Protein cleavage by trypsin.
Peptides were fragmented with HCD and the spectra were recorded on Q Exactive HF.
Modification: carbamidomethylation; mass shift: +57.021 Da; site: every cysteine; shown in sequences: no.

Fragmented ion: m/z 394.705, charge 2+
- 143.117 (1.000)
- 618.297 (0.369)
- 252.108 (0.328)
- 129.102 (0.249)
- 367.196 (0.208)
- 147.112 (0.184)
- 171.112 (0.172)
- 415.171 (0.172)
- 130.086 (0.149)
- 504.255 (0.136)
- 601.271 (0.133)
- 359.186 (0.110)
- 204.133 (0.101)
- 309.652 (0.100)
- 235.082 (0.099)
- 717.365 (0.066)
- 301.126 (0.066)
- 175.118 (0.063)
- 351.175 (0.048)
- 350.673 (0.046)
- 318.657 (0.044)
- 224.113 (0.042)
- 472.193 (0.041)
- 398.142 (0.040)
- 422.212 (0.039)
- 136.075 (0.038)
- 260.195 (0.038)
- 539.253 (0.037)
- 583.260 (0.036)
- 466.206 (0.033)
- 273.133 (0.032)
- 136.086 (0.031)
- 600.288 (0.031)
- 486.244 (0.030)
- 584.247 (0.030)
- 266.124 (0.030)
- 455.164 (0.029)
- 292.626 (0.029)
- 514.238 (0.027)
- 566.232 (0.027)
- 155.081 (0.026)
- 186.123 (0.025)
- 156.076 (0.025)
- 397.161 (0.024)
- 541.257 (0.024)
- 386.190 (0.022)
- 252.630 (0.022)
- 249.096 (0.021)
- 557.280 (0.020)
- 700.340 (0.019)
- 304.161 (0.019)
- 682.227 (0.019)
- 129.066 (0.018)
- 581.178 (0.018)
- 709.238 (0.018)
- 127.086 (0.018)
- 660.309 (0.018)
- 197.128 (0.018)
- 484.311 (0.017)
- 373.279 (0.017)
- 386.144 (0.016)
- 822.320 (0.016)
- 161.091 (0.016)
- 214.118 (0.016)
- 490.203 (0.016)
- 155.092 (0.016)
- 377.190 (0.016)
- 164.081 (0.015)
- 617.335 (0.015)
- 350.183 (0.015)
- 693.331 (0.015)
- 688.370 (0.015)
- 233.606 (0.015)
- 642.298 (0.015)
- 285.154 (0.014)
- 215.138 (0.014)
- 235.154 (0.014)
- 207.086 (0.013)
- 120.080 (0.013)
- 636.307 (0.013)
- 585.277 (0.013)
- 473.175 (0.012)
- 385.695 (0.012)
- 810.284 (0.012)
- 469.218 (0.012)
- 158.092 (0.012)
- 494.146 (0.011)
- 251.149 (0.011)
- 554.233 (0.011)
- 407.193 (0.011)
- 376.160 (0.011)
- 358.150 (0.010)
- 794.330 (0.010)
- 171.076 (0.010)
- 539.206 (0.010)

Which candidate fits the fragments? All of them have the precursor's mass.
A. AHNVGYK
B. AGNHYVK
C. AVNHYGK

C fits best. In terms of matched b and y ions, the counts are 6 for A, 5 for B and 14 for C.

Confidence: 99%
Annotation: 147.112 (y1 +K); 204.133 (y2 +G); 367.196 (y3 +Y); 504.255 (y4 +H); 252.630 (y4 2+); 618.297 (y5 +N); 309.652 (y5 2+); 717.365 (y6 +V); 359.186 (y6 2+); 171.112 (b2 +AV); 285.154 (b3 +N); 422.212 (b4 +H); 585.277 (b5 +Y); 642.298 (b6 +G); 129.102 (y1-H2O); 130.086 (y1-NH3); 186.123 (y2-H2O); 486.244 (y4-H2O); 601.271 (y5-NH3); 700.340 (y6-NH3); 350.673 (y6-NH3 2+); 143.117 (a2); 557.280 (a5); 385.695 (p-H2O 2+); 386.190 (p-NH3 2+); 214.118 (internal VN); 224.113 (internal NH-CO); 252.108 (internal NH); 273.133 (internal HY-CO); 301.126 (internal HY); 351.175 (internal VNH); 358.150 (internal HYG); 415.171 (internal NHY); 472.193 (internal NHYG); 514.238 (internal VNHY); 136.075 (imm(Y))